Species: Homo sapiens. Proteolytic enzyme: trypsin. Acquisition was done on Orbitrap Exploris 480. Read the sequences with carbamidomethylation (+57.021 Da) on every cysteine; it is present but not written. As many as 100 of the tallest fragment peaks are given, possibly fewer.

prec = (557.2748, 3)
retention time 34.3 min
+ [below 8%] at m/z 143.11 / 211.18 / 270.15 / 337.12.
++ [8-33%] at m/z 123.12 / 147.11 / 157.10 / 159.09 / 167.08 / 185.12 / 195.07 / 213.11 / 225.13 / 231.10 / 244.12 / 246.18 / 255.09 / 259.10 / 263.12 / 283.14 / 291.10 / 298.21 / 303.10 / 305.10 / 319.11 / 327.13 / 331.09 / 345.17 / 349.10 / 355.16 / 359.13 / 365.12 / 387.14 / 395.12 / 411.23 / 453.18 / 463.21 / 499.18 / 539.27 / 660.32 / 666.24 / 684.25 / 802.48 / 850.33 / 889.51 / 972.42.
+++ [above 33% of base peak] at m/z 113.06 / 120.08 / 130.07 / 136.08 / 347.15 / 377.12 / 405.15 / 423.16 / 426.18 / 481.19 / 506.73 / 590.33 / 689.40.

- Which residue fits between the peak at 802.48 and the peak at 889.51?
  Observed difference: 87.03. Matching residue: serine (S). Residue mass: 87.03.

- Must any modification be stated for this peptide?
  No, none.

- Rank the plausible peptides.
  EEYFDPSIVGWTVK
Posterior probability: 0.99

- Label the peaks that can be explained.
  F immonium at 120.08, Y immonium at 136.08, y1 at 147.11, W immonium at 159.09, a2 at 231.10, y2 at 246.18, b2 at 259.10, y5 at 590.33, b5-H2O at 666.24, b5 at 684.25, y6 at 689.40, y7 at 802.48, b7-H2O at 850.33, y8 at 889.51

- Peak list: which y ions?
  y1, y2, y5, y6, y7 and y8.

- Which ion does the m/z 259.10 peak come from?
  The m/z 259.10 peak is b2, meaning the first 2 residues (EE), charge 1+.